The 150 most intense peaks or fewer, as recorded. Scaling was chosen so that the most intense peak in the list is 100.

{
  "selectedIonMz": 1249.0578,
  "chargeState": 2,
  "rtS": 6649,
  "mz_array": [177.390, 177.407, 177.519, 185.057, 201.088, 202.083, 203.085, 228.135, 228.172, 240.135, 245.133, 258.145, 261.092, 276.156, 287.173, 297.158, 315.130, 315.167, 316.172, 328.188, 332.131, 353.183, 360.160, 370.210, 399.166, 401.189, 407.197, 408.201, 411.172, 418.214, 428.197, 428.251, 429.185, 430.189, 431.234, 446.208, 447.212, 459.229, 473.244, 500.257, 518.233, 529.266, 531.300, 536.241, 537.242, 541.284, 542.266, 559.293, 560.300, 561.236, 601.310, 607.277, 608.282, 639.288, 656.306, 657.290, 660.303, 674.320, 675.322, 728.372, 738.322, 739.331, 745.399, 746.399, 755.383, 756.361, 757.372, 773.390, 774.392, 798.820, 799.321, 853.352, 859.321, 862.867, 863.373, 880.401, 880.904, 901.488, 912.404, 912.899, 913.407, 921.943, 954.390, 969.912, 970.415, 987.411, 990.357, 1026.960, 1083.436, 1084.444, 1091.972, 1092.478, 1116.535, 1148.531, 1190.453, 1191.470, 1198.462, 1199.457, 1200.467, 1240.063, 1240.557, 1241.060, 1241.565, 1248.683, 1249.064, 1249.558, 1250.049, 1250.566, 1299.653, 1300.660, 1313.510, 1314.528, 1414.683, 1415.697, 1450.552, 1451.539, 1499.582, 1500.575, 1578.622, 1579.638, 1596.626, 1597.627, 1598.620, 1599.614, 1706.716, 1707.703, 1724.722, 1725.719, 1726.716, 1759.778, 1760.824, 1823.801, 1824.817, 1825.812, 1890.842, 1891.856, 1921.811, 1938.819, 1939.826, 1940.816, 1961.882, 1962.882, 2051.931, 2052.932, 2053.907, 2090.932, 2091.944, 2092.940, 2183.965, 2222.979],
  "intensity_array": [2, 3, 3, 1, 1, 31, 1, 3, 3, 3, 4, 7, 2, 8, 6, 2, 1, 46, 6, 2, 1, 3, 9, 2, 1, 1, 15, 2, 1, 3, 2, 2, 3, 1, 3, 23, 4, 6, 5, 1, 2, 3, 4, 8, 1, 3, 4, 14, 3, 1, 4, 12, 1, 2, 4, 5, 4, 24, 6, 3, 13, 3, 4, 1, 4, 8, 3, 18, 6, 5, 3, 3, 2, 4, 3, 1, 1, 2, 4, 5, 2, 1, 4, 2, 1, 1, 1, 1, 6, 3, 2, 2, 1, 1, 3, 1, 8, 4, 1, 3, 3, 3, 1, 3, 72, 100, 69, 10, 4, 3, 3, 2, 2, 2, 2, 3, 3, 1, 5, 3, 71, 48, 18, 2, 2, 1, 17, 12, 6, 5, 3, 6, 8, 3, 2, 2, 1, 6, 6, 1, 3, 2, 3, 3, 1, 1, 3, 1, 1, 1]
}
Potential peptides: {"SNIMLDVKPWDDETDMAEMEK": 0.99}
Monoisotopic mass: 2496.0859 Da
Error: +6.1 ppm
Bond coverage: 18 of 20
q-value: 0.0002
Protein's organism: Nematostella vectensis
Precursor neutral mass: 2496.101 Da
Marked peaks:
m/z 276.156: y2
m/z 407.197: y3
m/z 536.241: y4
m/z 607.277: y5
m/z 738.322: y6
m/z 853.352: y7
m/z 954.390: y8
m/z 1083.436: y9
m/z 1198.462: y10
m/z 1313.510: y11
m/z 1499.582: y12
m/z 1596.626: y13
m/z 798.820: y13 2+
m/z 1724.722: y14
m/z 862.867: y14 2+
m/z 1823.801: y15
m/z 912.404: y15 2+
m/z 1938.819: y16
m/z 969.912: y16 2+
m/z 2051.931: y17
m/z 1091.972: y18 2+
m/z 1148.531: y19 2+
m/z 202.083: b2
m/z 315.167: b3
m/z 446.208: b4
m/z 559.293: b5
m/z 674.320: b6
m/z 773.390: b7
m/z 901.488: b8
m/z 1299.653: b11
m/z 1414.683: b12
m/z 1759.778: b15
m/z 880.401: b15 2+
m/z 1890.842: b16
m/z 1961.882: b17
m/z 2090.932: b18
m/z 258.145: y2-H2O
m/z 518.233: y4-H2O
m/z 1578.622: y13-H2O
m/z 1706.716: y14-H2O
m/z 1921.811: y16-NH3
m/z 185.057: b2-NH3
m/z 297.158: b3-H2O
m/z 428.197: b4-H2O
m/z 429.185: b4-NH3
m/z 541.284: b5-H2O
m/z 542.266: b5-NH3
m/z 656.306: b6-H2O
m/z 657.290: b6-NH3
m/z 755.383: b7-H2O
m/z 756.361: b7-NH3
m/z 287.173: a3
m/z 418.214: a4
m/z 531.300: a5
m/z 745.399: a7
m/z 1240.063: parent-H2O 2+
m/z 1249.064: parent 2+
m/z 201.088: int(AE)
m/z 203.085: int(MA)
m/z 228.135: int(NI)
m/z 228.172: int(VK)
m/z 245.133: int(IM)
m/z 261.092: int(EM)
m/z 328.188: int(LDV)
m/z 332.131: int(MAE)
m/z 360.160: int(MLD)
m/z 399.166: int(PWD)
m/z 459.229: int(MLDV)
m/z 473.244: int(IMLD)
m/z 316.172: b3 M+1
m/z 408.201: y3 M+1
m/z 430.189: b4-NH3 M+1
m/z 447.212: b4 M+1
m/z 537.242: y4 M+1
m/z 560.300: b5 M+1
m/z 608.282: y5 M+1
m/z 675.322: b6 M+1
m/z 739.331: y6 M+1
m/z 746.399: a7 M+1
m/z 774.392: b7 M+1
m/z 799.321: y13 2+ M+1
m/z 863.373: y14 2+ M+1
m/z 880.904: b15 2+ M+1
m/z 912.899: y15 2+ M+1
m/z 913.407: y15 2+ M+2
m/z 970.415: y16 2+ M+1
m/z 1084.444: y9 M+1
m/z 1092.478: y18 2+ M+1
m/z 1199.457: y10 M+1
m/z 1200.467: y10 M+2
m/z 1240.557: parent-H2O 2+ M+1
m/z 1241.060: parent-H2O 2+ M+2
m/z 1241.565: parent-H2O 2+ M+3
m/z 1249.558: parent 2+ M+1
m/z 1300.660: b11 M+1
m/z 1415.697: b12 M+1
m/z 1500.575: y12 M+1
m/z 1579.638: y13-H2O M+1
m/z 1597.627: y13 M+1
m/z 1598.620: y13 M+2
m/z 1599.614: y13 M+3
m/z 1725.719: y14 M+1
m/z 1726.716: y14 M+2
m/z 1824.817: y15 M+1
m/z 1825.812: y15 M+2
m/z 1891.856: b16 M+1
m/z 1939.826: y16 M+1
m/z 1940.816: y16 M+2
m/z 1962.882: b17 M+1
m/z 2052.932: y17 M+1
m/z 2091.944: b18 M+1
m/z 2092.940: b18 M+2

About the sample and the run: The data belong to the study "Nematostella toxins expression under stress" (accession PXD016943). The sample comes from Nematostella vectensis. The study asks how abiotic stress affects venom (toxin) production in the sea anemone Nematostella vectensis from populations along a latitudinal cline. For proteomics, female polyps from a Massachusetts and a North Carolina population were exposed to a combined stress (heat, salinity, UV) or kept at control conditions, and their proteomes were compared by label-free quantification, with control and stress samples run in pairs and technical triplicates. Sample conditions: material: whole polyps (3 females pooled); strain: North Carolina population; treatment: control (20 °C, normal conditions). Protease: trypsin. MS/MS on Q Exactive, fragmentation by HCD.